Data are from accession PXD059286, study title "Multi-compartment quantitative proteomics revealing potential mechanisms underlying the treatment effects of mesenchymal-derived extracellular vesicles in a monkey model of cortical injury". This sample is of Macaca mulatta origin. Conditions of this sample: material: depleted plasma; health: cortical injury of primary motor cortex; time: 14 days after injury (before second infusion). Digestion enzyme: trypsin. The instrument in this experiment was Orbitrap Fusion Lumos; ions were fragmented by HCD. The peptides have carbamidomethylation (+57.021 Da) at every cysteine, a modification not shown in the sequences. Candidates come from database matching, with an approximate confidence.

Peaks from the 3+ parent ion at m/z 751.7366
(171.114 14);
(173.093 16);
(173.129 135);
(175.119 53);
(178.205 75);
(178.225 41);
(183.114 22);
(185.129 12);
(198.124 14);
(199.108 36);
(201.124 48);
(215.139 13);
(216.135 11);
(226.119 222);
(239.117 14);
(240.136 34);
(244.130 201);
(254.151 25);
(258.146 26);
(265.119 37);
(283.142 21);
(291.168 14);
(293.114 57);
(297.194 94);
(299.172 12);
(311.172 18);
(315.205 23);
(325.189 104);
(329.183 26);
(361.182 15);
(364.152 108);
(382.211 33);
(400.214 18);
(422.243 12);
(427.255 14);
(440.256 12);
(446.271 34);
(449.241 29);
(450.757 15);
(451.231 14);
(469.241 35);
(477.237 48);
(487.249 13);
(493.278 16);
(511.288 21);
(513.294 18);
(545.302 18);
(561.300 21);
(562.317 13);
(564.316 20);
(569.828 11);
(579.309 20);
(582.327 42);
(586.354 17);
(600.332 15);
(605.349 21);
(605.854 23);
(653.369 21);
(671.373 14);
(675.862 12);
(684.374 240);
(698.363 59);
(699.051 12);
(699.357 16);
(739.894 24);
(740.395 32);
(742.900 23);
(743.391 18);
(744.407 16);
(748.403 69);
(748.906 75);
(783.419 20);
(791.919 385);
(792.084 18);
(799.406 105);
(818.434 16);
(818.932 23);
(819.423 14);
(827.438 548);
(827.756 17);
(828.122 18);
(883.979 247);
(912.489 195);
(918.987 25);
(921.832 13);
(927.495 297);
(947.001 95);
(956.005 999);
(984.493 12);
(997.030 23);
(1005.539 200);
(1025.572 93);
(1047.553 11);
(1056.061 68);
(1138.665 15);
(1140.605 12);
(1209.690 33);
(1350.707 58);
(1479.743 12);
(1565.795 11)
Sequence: AATVGSLASQPLQERAQALGER
Confidence: very strong
Monoisotopic mass: 2252.1873 Da
Precursor mass error: +0.3 ppm
Matched intensity: 74%
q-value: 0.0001
Organism: Macaca mulatta
Measured neutral mass: 2252.188 Da
Fragment ions: int LG at 171.11, int AT at 173.09, int TV-28 at 173.13, y1 at 175.12, int TV-18 at 183.11, int LA at 185.13, int TV at 201.12, a3 at 216.14, b3-18 at 226.12, int TVG-18 at 240.14, b3 at 244.13, int TVG at 258.15, b4-18 at 325.19, int ATVG at 329.18, y3 at 361.18, b5-18 at 382.21, b5 at 400.21, y8^2 at 450.76, b6-18 at 469.24, b6 at 487.25, y5 at 545.30, y10^2 at 579.31, b7-18 at 582.33, b7 at 600.33, b8-18 at 653.37, b8 at 671.37, y12-17^2 at 675.86, y12^2 at 684.37, y13-17^2 at 739.89, b9-18 at 740.40, y7 at 744.41, y13^2 at 748.40, y13^2 M+1 at 748.91, y14^2 at 791.92, y15-18^2 at 818.43, y15-17^2 at 818.93, y15^2 at 827.44, y16^2 at 883.98, y17-17^2 at 918.99, y17^2 at 927.50, b19^2 at 947.00, y18^2 at 956.01, y19-17^2 at 997.03, y19^2 at 1005.54, y20-17^2 at 1047.55, y20^2 at 1056.06, y12-17 at 1350.71, y14-17 at 1565.80
Probably co-isolated: YEALILTHDASIR (2+), giving b2 at 293.11, b3 at 364.15, y4 at 446.27, b4 at 477.24, y5 at 561.30, y6 at 698.36, y7 at 799.41, y8 at 912.49, y9 at 1025.57, y10 at 1138.67, y11 at 1209.69